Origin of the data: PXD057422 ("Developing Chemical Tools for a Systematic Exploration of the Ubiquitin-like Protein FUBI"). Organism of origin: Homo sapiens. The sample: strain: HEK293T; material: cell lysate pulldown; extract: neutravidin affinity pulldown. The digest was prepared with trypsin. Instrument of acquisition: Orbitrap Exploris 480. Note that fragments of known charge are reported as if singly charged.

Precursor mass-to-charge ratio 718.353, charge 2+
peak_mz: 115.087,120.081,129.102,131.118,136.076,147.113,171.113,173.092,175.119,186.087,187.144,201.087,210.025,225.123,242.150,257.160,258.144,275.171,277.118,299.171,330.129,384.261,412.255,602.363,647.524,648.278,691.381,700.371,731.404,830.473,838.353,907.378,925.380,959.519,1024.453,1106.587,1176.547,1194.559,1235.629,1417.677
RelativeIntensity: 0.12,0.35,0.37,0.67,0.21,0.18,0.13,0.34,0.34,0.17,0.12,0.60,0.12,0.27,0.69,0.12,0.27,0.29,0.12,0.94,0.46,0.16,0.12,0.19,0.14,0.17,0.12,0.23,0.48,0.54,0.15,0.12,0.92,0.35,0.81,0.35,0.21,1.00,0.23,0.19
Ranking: {"AEEFEVELERGK": "90%"}
PTMs: none; Chemical formula: C62H98N16O23; Monoisotopic mass: 1434.6991 Da; Share of listed intensity explained: 33%; Cleavages seen: 7 of 11; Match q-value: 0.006; From protein: Pyruvate carboxylase, mitochondrial (PC, P11498); Protein's organism: Homo sapiens
Ion assignments: y1 at 147.113, y5 at 602.363, y6 at 731.404, y7 at 830.473, y8 at 959.519, y9 at 1106.587, y10 at 1235.629, b2 at 201.087, b3 at 330.129, y1-H2O at 129.102, a2 at 173.092, Imm-F at 120.081